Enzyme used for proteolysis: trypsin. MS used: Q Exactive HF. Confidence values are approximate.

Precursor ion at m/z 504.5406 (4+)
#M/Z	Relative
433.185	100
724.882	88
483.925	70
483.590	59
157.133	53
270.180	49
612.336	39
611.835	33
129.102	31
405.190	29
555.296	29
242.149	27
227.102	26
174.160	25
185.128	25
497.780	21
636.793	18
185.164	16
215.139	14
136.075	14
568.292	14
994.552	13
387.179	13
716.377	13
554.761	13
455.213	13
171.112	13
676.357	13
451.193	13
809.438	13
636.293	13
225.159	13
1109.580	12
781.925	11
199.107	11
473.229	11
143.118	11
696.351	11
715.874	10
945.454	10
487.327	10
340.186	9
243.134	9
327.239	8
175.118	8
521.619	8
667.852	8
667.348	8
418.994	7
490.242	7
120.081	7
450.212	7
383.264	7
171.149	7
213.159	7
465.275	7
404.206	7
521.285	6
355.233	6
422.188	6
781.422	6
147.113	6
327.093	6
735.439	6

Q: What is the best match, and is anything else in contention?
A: ALGLVIPELN(+0.98)GKLQGHAQR
Reliability: firm

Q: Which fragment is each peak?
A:
175.12,y(1)
568.29,y(5)
696.35,y(6)
809.44,y(7)
994.55,y(9)
497.78,y(9)^2
1109.58,y(10)
555.30,y(10)^2
611.84,y(11)^2
676.36,y(12)^2
724.88,y(13)^2
483.59,y(13)^3
781.42,y(14)^2
521.29,y(14)^3
185.13,b(2)
242.15,b(3)
355.23,b(4)
667.35,y(12)-H2O^2
715.87,y(13)-H2O^2
157.13,a(2)
327.24,a(4)
143.12,internal LG-CO
171.11,internal LG
185.16,internal LV-CO
199.11,internal PE-CO
213.16,internal LV
215.14,internal EL-CO
227.10,internal PE
243.13,internal EL
270.18,internal GLV
340.19,internal IPE
383.26,internal LGLV
455.21,internal PELN(+0.98)
483.93,y(13)^3 iso1
521.62,y(14)^3 iso1
612.34,y(11)^2 iso1
667.85,y(12)-H2O^2 iso1
716.38,y(13)-H2O^2 iso1

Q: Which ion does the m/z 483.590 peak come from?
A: For m/z 483.590, the assignment is y(13)^3: the last 13 residues (PELNGKLQGHAQR), charge 3+.

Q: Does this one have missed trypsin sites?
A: The number of missed sites is 1: after K12.

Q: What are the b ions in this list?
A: b2, b3 and b4.